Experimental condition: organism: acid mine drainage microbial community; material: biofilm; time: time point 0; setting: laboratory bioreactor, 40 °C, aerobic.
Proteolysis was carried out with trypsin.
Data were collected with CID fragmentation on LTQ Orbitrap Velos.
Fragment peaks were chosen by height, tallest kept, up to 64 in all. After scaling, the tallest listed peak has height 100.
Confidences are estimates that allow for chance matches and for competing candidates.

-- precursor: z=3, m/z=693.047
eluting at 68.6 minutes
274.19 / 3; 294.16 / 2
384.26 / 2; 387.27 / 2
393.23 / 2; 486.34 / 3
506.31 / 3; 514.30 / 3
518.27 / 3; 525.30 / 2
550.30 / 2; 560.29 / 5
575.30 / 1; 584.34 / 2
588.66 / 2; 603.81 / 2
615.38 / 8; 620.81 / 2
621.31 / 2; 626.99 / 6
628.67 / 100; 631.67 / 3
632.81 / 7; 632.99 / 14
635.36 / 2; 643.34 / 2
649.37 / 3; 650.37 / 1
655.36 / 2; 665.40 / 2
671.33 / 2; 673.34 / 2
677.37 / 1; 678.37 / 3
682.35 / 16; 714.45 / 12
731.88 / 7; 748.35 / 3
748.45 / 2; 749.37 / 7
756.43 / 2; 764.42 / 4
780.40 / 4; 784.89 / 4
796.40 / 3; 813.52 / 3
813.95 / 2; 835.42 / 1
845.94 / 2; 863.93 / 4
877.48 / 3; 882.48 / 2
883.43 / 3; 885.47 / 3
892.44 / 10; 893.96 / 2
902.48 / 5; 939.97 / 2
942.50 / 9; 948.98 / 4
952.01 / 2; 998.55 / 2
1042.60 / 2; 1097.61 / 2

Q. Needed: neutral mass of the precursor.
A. Multiplying (m/z − 1.00728) by 3 gives a neutral mass of 2076.119 Da.

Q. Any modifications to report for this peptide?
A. The answer is no.

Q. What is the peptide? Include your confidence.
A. IAEHVVKEEGGDVVEVLVR
Reliability: high, 99%

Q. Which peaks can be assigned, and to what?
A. 274.19 (y2), 387.27 (y3), 486.34 (y4), 615.38 (y5), 714.45 (y6), 813.52 (y7), 764.42 (y14 2+), 813.95 (y15 2+), 882.48 (y16 2+), 588.66 (y16 3+), 631.67 (y17 3+), 550.30 (b5), 649.37 (b6), 518.27 (b9 2+), 575.30 (b11 2+), 632.81 (b12 2+), 682.35 (b13 2+), 731.88 (b14 2+), 796.40 (b15 2+), 845.94 (b16 2+), 902.48 (b17 2+), 952.01 (b18 2+), 673.34 (b13-H2O 2+), 893.96 (b17-NH3 2+)